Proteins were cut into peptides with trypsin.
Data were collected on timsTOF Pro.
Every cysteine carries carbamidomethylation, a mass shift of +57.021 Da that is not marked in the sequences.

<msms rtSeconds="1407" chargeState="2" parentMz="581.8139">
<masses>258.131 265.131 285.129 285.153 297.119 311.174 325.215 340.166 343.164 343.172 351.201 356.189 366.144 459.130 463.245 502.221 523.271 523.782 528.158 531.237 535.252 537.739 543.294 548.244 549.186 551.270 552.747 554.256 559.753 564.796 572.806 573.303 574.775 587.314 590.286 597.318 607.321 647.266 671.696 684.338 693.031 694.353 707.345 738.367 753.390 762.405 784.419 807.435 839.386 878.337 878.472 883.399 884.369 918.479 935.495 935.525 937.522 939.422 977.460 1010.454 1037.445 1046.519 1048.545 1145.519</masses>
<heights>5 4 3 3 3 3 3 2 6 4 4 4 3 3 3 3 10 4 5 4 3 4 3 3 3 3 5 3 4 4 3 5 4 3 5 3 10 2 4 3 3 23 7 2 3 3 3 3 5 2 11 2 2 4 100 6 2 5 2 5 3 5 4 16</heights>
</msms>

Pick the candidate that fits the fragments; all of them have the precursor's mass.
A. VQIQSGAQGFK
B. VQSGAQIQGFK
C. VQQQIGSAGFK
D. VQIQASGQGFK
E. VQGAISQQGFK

The answer is VQGAISQQGFK, option E.

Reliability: almost certain, 99%
Annotated peaks: {"935.495": "y9", "694.353": "y6", "878.472": "y8", "607.321": "y5", "523.271": "y10-H2O²⁺", "590.286": "y5-NH3", "1046.519": "y10-NH3", "573.303": "precursor-NH3²⁺", "356.189": "b4", "351.201": "y3", "918.479": "y9-NH3", "572.806": "precursor-H2O²⁺", "285.153": "b3", "807.435": "y7"}